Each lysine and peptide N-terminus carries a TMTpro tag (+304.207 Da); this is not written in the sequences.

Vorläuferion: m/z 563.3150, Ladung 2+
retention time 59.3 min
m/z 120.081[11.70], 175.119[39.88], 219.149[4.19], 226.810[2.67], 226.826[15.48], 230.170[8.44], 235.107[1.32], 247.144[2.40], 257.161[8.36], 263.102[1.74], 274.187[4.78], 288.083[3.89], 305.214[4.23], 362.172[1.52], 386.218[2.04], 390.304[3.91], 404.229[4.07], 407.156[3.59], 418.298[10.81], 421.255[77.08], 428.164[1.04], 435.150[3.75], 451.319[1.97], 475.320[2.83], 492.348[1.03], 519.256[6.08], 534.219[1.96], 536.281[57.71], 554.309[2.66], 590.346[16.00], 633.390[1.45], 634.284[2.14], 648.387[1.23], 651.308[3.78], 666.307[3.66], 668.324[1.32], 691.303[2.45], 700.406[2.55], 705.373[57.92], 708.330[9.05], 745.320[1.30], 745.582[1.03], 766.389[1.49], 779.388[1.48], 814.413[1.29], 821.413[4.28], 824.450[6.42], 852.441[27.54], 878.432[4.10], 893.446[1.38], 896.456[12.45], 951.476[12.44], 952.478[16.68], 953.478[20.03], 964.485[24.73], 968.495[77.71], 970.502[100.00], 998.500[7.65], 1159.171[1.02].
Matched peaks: 120.08 [imm(F)], 175.12 [y1], 219.15 [int(FV-CO)], 235.11 [int(DF-CO)], 247.14 [int(FV)], 257.16 [y2-NH3], 263.10 [int(DF)], 274.19 [y2], 288.08 [int(GDD)], 305.21 [tag ion], 362.17 [int(DFV)], 390.30 [a1], 404.23 [y3-NH3], 418.30 [b1], 421.26 [y3], 435.15 [int(GDDF)], 475.32 [b2], 519.26 [y4-NH3], 536.28 [y4], 554.31 [p-H2O++], 590.35 [b3], 634.28 [y5-NH3], 651.31 [y5], 691.30 [y6-NH3], 705.37 [b4], 708.33 [y6], 824.45 [a5], 852.44 [b5]
Proposed sequence: LGDDFVR, confident
Formula: C44[13C]7H81N11[15N]2O15
Monoisotopic mass: 1124.6151 Da
Intensity explained: 53%
Precursor neutral mass: 1124.615 Da
Residues whose order the peaks leave open: none

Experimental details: Protease for the digest: trypsin. Which instrument? Orbitrap Fusion Lumos.